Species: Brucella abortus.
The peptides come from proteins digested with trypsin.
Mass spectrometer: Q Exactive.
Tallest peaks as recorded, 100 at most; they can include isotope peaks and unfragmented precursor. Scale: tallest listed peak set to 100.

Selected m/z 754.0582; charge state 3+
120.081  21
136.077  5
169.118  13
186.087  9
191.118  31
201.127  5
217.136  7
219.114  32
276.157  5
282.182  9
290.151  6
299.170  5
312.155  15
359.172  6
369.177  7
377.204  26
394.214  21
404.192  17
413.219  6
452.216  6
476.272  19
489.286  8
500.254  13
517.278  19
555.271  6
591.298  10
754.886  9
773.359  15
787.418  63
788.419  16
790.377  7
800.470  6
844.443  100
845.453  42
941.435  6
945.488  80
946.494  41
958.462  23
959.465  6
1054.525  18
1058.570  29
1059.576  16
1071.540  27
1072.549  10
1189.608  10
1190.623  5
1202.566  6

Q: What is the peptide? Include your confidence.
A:
1. AFANIGSEPALMLTGPVDVTEK - almost certain

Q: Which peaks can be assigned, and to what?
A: 844.443 is y8+; 945.488 is y9+; 787.418 is y7+; 845.453 is y8+ iso1; 946.494 is y9+ iso1; 219.114 is b2+; 191.118 is a2+; 1058.570 is y10+; 1071.540 is b11+; 377.204 is y3+; 958.462 is b10+; 120.081 is immonium F; 394.214 is y7++; 476.272 is y4+; 517.278 is b5+; 1054.525 is b11-NH3+; 404.192 is b4+; 1059.576 is y10+ iso1; 788.419 is y7+ iso1; 773.359 is b8-NH3+; 312.155 is int. PVD; 500.254 is b5-NH3+; 591.298 is y5+; 1072.549 is b11+ iso1; 1189.608 is y11+; 282.182 is int. PAL; 186.087 is int. AN; 790.377 is b8+; 369.177 is int. GPVD; 959.465 is b10+ iso1; 413.219 is int. PALM; 290.151 is b3+; 941.435 is b10-NH3+; 276.157 is y2+; 299.170 is int. ANI